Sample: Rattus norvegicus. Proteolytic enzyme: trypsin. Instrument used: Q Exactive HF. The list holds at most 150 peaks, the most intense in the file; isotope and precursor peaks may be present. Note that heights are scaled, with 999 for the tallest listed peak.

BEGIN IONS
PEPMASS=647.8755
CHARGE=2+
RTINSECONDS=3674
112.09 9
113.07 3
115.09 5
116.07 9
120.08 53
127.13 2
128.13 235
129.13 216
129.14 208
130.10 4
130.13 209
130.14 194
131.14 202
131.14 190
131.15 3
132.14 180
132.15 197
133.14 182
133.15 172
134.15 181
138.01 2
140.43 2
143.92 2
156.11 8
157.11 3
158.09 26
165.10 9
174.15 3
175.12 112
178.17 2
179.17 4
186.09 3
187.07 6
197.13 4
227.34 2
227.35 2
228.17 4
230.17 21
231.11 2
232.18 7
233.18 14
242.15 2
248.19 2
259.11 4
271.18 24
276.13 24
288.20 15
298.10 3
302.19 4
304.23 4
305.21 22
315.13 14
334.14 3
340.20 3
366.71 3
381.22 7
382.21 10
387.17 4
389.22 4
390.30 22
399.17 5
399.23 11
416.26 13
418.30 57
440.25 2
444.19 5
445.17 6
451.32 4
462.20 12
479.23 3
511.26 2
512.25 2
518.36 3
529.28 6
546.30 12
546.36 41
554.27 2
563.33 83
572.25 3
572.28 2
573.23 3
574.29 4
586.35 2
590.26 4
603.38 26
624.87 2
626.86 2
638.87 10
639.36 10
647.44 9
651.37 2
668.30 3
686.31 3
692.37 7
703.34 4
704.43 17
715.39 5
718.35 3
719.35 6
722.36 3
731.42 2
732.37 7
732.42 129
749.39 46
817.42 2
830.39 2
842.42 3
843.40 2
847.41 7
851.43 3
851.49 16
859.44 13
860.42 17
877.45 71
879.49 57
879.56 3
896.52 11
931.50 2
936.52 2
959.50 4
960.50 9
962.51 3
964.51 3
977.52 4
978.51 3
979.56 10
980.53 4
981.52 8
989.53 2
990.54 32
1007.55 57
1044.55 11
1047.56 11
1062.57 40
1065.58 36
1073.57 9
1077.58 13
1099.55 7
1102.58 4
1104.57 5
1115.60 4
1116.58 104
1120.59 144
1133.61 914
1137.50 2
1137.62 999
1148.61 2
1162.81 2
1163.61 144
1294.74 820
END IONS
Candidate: [TMTpro]-LQGEFQLR
Estimated probability: 0.99
Mods: a TMTpro tag on the N-terminus
Chemical formula: C52[13C]7H96N14[15N]2O16
Precursor mass error: -0.1 ppm
Intensity explained: 60%
Bond coverage: 7 of 7
Interpreted peaks: imm(R-NH3) at 112.09, imm(F) at 120.08, reporter ion at 127.13, reporter ion at 128.13, reporter ion at 129.13, reporter ion at 129.14, reporter ion at 130.13, reporter ion at 130.14, reporter ion at 131.14, reporter ion at 131.14, reporter ion at 131.15, reporter ion at 132.14, reporter ion at 132.15, reporter ion at 133.14, reporter ion at 133.15, reporter ion at 134.15, y1-H2O at 157.11, y1-NH3 at 158.09, y1 at 175.12, y2-NH3 at 271.18, y2 at 288.20, whole tag at 305.21, int(QGE) at 315.13, int(GEF) at 334.14, int(FQL) at 389.22, a1 at 390.30, y3-NH3 at 399.23, y3 at 416.26, b1 at 418.30, int(QGEF) at 462.20, a2 at 518.36, y4-NH3 at 546.30, b2 at 546.36, y4 at 563.33, b3-NH3 at 586.35, b3 at 603.38, parent-H2O++ at 638.87, parent-NH3++ at 639.36, y5 at 692.37, a4 at 704.43, b4-NH3 at 715.39, y6-NH3 at 732.37, b4 at 732.42, y6 at 749.39, a5 at 851.49, y7-H2O at 859.44, y7-NH3 at 860.42, y7 at 877.45, b5 at 879.49, a6 at 979.56, b6-H2O at 989.53, b6 at 1007.55, parent at 1294.74